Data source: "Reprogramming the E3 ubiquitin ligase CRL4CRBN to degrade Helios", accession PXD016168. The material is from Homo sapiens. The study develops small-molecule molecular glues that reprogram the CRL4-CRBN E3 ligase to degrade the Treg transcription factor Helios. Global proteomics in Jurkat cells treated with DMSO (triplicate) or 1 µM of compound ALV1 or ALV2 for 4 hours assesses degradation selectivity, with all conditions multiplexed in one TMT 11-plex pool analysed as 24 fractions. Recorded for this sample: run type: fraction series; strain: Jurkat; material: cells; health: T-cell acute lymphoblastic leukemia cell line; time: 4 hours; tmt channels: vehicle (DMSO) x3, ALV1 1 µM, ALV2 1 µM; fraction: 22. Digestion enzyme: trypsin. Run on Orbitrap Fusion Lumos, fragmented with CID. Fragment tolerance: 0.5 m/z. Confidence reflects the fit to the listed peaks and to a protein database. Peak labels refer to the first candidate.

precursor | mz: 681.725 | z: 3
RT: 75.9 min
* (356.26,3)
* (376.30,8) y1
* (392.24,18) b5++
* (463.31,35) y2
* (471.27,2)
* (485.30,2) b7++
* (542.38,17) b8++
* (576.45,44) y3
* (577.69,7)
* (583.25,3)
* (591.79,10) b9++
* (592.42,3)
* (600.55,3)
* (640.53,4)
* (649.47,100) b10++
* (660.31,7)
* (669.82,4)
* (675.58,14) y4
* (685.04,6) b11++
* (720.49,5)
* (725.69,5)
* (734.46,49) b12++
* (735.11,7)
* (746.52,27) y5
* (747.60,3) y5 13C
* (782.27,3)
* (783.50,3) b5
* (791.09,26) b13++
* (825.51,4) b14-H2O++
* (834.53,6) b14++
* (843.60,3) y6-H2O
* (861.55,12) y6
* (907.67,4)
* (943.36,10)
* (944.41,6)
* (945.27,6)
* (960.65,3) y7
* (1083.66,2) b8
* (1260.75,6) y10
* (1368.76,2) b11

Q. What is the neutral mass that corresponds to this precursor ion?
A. 2042.153 Da, found by subtracting 1.00728 from the m/z and multiplying the difference by 3.

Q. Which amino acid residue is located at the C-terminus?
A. Lysine (K)

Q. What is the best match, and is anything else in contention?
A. [+229.1629]-GRPQDSVNVDAVISK[+229.1629]
Reliability: 99%